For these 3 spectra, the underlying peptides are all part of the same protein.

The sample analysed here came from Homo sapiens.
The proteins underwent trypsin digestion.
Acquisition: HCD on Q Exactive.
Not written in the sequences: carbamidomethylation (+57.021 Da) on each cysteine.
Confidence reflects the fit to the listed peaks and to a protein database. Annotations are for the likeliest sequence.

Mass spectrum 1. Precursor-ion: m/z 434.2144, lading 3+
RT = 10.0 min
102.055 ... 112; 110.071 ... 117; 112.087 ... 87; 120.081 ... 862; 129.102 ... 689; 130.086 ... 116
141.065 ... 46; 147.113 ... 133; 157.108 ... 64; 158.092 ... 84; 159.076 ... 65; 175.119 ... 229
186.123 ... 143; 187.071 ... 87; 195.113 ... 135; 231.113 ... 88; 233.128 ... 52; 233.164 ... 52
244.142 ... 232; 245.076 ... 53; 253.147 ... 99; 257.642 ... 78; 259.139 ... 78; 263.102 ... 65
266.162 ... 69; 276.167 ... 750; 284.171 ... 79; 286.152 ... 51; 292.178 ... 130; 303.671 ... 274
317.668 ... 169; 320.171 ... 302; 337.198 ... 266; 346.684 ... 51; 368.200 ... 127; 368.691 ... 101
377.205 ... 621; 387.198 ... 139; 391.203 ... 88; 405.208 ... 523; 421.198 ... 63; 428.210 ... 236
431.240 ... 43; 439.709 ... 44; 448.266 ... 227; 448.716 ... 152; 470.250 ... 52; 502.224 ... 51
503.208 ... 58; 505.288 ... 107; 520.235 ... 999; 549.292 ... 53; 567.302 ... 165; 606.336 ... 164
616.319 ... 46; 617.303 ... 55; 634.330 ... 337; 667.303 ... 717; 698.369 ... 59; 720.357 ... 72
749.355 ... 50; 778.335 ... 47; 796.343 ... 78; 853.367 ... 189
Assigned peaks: y1 +R at 175.119, y2 +T at 276.167, y3 +E at 405.208, y4 +D at 520.235, y5 +F at 667.303, y6 +E at 796.343, y7 +G at 853.367, b2 +RY at 320.171, b3 +K at 448.266, b4 +G at 505.288, b4++ at 253.147, b5 +E at 634.330, b5++ at 317.668, b6++ +F at 391.203, b7++ +D at 448.716, y1-H2O at 157.108, y1-NH3 at 158.092, y2-NH3 at 259.139, y3-H2O at 387.198, y4-H2O at 502.224, y4-NH3 at 503.208, y6-H2O at 778.335, b3-NH3 at 431.240, b4-H2O++ at 244.142, b5-H2O at 616.319, b5-NH3 at 617.303, b7-H2O++ at 439.709, a2 at 292.178, a5 at 606.336, precursor-H2O+++ at 428.210, internal-GE-CO at 159.076, internal-KG at 186.123, internal-GE at 187.071, internal-DE at 245.076, internal-FD at 263.102, Imm-E at 102.055, Imm-R-NH3 at 112.087, Imm-F at 120.081
Best match: RYKGEFDETR
Confidence: firm, 99%

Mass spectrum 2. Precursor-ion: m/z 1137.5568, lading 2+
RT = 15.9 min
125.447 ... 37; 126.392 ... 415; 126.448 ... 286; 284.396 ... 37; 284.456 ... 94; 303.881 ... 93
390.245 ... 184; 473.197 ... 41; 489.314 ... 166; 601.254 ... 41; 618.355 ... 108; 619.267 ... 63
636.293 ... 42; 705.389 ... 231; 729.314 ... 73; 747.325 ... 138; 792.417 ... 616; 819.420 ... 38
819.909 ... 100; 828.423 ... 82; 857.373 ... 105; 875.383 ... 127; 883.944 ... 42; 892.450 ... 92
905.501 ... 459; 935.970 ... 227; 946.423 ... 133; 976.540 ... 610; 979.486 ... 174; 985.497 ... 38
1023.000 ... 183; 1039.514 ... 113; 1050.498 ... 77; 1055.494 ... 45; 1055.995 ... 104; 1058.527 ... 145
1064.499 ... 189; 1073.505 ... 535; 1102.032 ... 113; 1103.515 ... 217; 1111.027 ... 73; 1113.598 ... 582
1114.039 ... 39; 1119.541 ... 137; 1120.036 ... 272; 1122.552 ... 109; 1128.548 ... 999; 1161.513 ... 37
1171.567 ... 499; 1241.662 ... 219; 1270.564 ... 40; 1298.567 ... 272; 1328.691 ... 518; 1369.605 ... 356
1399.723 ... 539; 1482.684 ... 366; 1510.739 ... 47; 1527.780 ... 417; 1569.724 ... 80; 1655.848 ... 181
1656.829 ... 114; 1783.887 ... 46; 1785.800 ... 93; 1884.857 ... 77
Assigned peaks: y3 +SRK at 390.245, y4 +V at 489.314, y5 +E at 618.355, y6 +S at 705.389, y7 +S at 792.417, y8 +L at 905.501, y9 +A at 976.540, y10 +H at 1113.598, y11 +Q at 1241.662, y12 +S at 1328.691, y13 +A at 1399.723, y14 +Q at 1527.780, y15 +Q at 1655.848, y15++ at 828.423, y16 +Q at 1783.887, y16++ at 892.450, y17++ +S at 935.970, y18++ +S at 979.486, y19++ +S at 1023.000, y20++ +A at 1058.527, y21++ +S at 1102.032, b7 at 619.267, b8 +Q at 747.325, b9 +Q at 875.383, b10 +A at 946.423, b12 +SQ at 1161.513, b13 +H at 1298.567, b14 +A at 1369.605, b15 +L at 1482.684, b16 +S at 1569.724, b18 +SE at 1785.800, b19 +V at 1884.857, b21++ +SR at 1064.499, y14-NH3 at 1510.739, y15-H2O++ at 819.420, y15-NH3++ at 819.909, y16-NH3++ at 883.944, b6-H2O at 473.197, b7-H2O at 601.254, b8-H2O at 729.314, b9-H2O at 857.373, b21-H2O++ at 1055.494, b21-NH3++ at 1055.995, precursor-H2O++ at 1128.548
Best match: ASASSSQQQASQHALSSEVSRK
Confidence: firm, 99%

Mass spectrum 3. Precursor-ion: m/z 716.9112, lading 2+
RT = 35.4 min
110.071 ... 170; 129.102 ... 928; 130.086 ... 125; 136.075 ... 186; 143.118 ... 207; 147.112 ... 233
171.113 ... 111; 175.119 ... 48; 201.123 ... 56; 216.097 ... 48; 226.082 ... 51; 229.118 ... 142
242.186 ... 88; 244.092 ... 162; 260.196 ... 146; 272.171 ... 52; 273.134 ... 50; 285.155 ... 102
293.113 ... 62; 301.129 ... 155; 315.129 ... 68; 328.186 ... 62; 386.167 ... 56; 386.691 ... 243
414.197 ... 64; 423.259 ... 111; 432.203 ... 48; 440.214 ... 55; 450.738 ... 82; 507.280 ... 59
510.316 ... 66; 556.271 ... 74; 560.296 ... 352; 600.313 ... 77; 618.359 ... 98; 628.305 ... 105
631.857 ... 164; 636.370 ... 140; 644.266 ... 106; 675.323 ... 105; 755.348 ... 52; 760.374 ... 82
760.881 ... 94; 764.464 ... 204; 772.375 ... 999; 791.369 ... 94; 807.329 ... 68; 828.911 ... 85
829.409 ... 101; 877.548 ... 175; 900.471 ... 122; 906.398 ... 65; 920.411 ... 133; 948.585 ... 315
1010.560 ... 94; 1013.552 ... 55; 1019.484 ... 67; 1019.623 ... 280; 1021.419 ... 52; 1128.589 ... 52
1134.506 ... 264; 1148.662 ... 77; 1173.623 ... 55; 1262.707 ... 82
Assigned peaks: y1 +K at 147.112, y2 +L at 260.196, y3 +Y at 423.259, y5 +NV at 636.370, y6 +K at 764.464, y7 +I at 877.548, y8 +A at 948.585, y9 +A at 1019.623, y9++ at 510.316, y10 +E at 1148.662, y11 +N at 1262.707, y11++ at 631.857, b2 +GL at 171.113, b3 +N at 285.155, b4 +E at 414.197, b6 +AA at 556.271, b10 at 1010.560, b11 +Y at 1173.623, y1-H2O at 129.102, y1-NH3 at 130.086, y2-H2O at 242.186, a2 at 143.118, internal-NEA at 315.129, internal-NEAA at 386.167, Imm-Y at 136.075
Best match: GLNEAAIKNVYLK
Confidence: firm, 99%

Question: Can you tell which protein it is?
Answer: Myomesin-1 (MYOM1, P52179).